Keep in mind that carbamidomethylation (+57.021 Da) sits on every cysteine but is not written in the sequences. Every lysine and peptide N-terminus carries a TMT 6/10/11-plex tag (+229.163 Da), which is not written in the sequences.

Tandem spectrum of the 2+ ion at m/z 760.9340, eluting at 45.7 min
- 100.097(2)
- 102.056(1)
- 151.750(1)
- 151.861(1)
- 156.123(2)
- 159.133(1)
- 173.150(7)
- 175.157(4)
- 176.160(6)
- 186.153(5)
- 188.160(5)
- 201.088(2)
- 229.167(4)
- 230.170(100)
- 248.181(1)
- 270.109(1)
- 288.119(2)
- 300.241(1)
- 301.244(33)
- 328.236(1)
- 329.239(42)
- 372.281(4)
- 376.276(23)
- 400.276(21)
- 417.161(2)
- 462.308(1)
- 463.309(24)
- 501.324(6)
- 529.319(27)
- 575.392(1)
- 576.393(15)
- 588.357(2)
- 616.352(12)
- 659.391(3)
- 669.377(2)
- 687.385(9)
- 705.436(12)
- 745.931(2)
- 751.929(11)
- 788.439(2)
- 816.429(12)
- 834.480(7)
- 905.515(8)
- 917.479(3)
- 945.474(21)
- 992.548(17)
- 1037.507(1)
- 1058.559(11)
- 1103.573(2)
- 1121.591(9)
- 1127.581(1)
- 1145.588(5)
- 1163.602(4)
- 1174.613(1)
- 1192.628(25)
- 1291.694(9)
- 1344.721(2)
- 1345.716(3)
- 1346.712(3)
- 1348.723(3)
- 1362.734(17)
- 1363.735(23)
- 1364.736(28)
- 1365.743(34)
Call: VAESAEELSK, probability 99%
Modified residues: only the fixed ones
Formula: C60[13C]8H115N13[15N]2O23
Monoisotopic mass: 1519.8499 Da
Precursor mass error: +2.3 ppm
Cleavages seen: 9 of 9
Observed mass: 1519.853 Da
Fragment assignments:
102.056: immonium E
201.088: int. AE
230.170: intact tag
270.109: int. AES-H2O
288.119: int. AES
301.244: a(1)
329.239: b(1)
372.281: a(2)
376.276: y(1)
400.276: b(2)
417.161: int. ESAE
463.309: y(2)
501.324: a(3)
529.319: b(3)
576.393: y(3)
588.357: a(4)
616.352: b(4)
659.391: a(5)
669.377: b(5)-H2O
687.385: b(5)
705.436: y(4)
751.929: precursor-H2O++
788.439: a(6)
816.429: b(6)
834.480: y(5)
905.515: y(6)
917.479: a(7)
945.474: b(7)
992.548: y(7)
1058.559: b(8)
1103.573: y(8)-H2O
1121.591: y(8)
1127.581: b(9)-H2O
1145.588: b(9)
1174.613: y(9)-H2O
1192.628: y(9)

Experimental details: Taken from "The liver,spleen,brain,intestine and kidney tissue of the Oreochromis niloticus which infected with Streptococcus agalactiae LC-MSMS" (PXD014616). Sample from Oreochromis niloticus niloticus. The proteins were cleaved with trypsin. Peptides were fragmented with HCD and the spectra were recorded on Q Exactive.